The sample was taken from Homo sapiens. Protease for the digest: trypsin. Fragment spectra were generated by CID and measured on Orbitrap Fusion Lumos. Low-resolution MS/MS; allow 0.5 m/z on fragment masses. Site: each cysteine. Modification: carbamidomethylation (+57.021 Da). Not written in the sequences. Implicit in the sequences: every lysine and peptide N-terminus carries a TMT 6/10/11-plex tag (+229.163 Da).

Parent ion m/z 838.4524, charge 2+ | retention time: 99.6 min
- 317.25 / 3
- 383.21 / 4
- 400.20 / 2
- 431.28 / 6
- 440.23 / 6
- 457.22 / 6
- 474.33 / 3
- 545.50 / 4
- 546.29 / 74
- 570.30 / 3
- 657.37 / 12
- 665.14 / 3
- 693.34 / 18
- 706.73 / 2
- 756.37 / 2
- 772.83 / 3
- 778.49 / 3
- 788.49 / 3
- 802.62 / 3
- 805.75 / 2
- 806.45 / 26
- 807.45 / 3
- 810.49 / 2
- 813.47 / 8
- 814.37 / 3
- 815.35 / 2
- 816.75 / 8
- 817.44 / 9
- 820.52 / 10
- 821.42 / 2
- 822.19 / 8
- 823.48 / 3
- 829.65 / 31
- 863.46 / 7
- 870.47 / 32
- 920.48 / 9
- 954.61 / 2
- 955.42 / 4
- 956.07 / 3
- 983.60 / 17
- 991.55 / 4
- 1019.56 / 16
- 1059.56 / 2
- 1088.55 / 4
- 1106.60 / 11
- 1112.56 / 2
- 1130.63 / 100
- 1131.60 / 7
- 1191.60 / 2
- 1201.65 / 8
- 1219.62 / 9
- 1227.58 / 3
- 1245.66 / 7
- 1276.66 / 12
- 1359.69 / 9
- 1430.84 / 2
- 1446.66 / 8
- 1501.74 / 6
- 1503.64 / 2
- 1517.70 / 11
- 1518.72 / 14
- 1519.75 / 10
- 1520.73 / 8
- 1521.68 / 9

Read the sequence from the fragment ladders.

From precursor m/z 838.4524 and charge 2+, the neutral mass comes to 1674.890 Da.

y series, C-terminal end first, starting from the mass of water plus a proton (19.018):
y? 400.20: +381.18 = an open gap
y? 457.22: +57.02 = G
y? 570.30: +113.08 = L/I
y? 657.37: +87.07 = S
y? 756.37: +99.00 = V
y? 813.47: +57.10 = G
y? 870.47: +57.00 = G
y? 983.60: +113.13 = L/I
y? 1130.63: +147.03 = F
y? 1245.66: +115.03 = D
y? 1359.69: +114.03 = N
MH+ - last y ion: 316.21 = S with the terminal +229.16

b series, N-terminal end first, starting from the mass of a proton (1.007):
b1 317.25: +316.24 = S with the terminal +229.16
b2 431.28: +114.03 = N
b3 546.29: +115.01 = D
b4 693.34: +147.05 = F
b5 806.45: +113.11 = L/I
b6 863.46: +57.01 = G
b7 920.48: +57.02 = G
b8 1019.56: +99.08 = V
b9 1106.60: +87.04 = S
b10 1219.62: +113.02 = L/I
b11 1276.66: +57.04 = G
b13 1430.84: +154.18 = a gap that may be G + P (this step gives no order)
b14 1501.74: +70.90 = A
MH+ - H2O - last b ion: 156.15 = R

Partial sequence: SNDFLGGVSLG[154.18]AR. I and L are not distinguished.

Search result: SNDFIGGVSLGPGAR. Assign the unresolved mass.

154.18: PG, 154.074 by calculation
Its calculated mass is 1674.889 Da, and the precursor gives 1674.890.

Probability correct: 0.99
Annotated peaks:
400.20 y4
457.22 y5
570.30 y6
657.37 y7
756.37 y8
813.47 y9
870.47 y10
983.60 y11
1130.63 y12
1245.66 y13
1359.69 y14
317.25 b1
431.28 b2
546.29 b3
693.34 b4
806.45 b5
863.46 b6
920.48 b7
1019.56 b8
1106.60 b9
1219.62 b10
1276.66 b11
1430.84 b13
1501.74 b14
383.21 y4-NH3
440.23 y5-NH3
1112.56 y12-H2O
1227.58 y13-H2O
788.49 b5-H2O
1088.55 b9-H2O
1201.65 b10-H2O
778.49 a5
991.55 a8
829.65 p-H2O^2
807.45 b5 isotope
814.37 y9 isotope
1131.60 y12 isotope